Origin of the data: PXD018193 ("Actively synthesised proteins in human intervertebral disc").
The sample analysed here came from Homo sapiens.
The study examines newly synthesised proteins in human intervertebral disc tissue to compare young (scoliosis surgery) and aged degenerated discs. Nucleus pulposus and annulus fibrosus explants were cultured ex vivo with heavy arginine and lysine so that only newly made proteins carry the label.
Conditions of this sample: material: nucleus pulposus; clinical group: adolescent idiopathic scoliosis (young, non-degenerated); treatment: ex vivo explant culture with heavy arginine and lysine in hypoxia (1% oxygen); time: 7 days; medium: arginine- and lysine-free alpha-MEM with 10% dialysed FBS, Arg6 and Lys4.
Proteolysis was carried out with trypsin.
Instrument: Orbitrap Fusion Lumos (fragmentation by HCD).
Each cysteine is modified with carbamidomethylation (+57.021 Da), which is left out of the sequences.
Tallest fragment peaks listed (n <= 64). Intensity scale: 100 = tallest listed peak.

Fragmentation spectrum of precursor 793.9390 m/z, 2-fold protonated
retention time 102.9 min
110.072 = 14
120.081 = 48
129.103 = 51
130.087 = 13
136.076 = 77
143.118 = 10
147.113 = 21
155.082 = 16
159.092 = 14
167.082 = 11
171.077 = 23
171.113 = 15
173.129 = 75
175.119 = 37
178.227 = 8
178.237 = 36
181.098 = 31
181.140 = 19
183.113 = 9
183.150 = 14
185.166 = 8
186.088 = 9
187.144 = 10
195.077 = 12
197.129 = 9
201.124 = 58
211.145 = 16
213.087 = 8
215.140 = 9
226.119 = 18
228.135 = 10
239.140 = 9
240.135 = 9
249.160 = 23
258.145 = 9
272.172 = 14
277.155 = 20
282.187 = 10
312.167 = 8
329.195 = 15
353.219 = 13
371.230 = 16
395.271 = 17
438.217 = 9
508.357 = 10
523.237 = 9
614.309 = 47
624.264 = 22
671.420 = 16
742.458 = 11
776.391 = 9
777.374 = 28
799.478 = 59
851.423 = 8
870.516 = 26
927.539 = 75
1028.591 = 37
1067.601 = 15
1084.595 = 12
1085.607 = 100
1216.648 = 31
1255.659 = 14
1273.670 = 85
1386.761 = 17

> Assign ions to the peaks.
Imm-Y (136.076), internal IG-CO (143.118), internal IG (171.113), a(2)+ (173.129), y(1)+ (181.140), b(2)-H2O+ (183.113), internal GAG (186.088), internal LT-CO (187.144), internal LT-H2O (197.129), b(2)+ (201.124), internal LT (215.140), internal YI-CO (249.160), internal YI (277.155), y(2)+ (282.187), b(4)-H2O+ (353.219), b(4)+ (371.230), y(3)+ (395.271), y(4)+ (508.357), y(5)+ (671.420), y(6)+ (742.458), y(7)+ (799.478), y(8)+ (870.516), y(9)+ (927.539), y(10)+ (1028.591), y(11)-H2O+ (1067.601), y(11)+ (1085.607), y(12)+ (1216.648), y(13)-H2O+ (1255.659), y(13)+ (1273.670), y(14)+ (1386.761)

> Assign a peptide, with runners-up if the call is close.
SIIGMGTGAGAYILTR[+6.0201], 0.99